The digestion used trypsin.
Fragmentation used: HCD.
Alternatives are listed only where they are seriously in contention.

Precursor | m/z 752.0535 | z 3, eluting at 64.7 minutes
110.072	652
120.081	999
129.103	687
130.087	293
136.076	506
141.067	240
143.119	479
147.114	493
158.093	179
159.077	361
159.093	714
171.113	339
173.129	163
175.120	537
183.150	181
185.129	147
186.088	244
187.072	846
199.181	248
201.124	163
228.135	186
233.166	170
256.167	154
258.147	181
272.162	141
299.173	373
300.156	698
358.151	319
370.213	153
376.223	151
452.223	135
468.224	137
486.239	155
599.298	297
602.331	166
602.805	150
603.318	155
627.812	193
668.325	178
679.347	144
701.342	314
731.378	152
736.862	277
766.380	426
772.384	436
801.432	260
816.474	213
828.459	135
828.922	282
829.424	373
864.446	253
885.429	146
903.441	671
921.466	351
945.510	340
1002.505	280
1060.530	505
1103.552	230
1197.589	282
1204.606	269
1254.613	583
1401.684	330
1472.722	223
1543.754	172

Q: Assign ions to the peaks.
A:
110.07 imm. H
120.08 imm. F
158.09 y1-17
159.08 a2
175.12 y1
185.13 AL internal
186.09 NA internal
187.07 b2
228.14 LN internal
256.17 ALA internal
272.16 a3
299.17 LNA internal
300.16 b3
370.21 NALA internal
599.30 y10^2+
602.33 y5
627.81 y11^2+
701.34 y12^2+
736.86 y13^2+
772.38 y14^2+
828.92 y15^2+
829.42 y15^2+ isotope
864.45 y16^2+
921.47 y17^2+
945.51 y8
1060.53 y9
1197.59 y10
1254.61 y11
1401.68 y12
1472.72 y13
1543.75 y14

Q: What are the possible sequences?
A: GELLNALAAFGHDETINEAIR
Probability correct: 99%
Other possibilities: none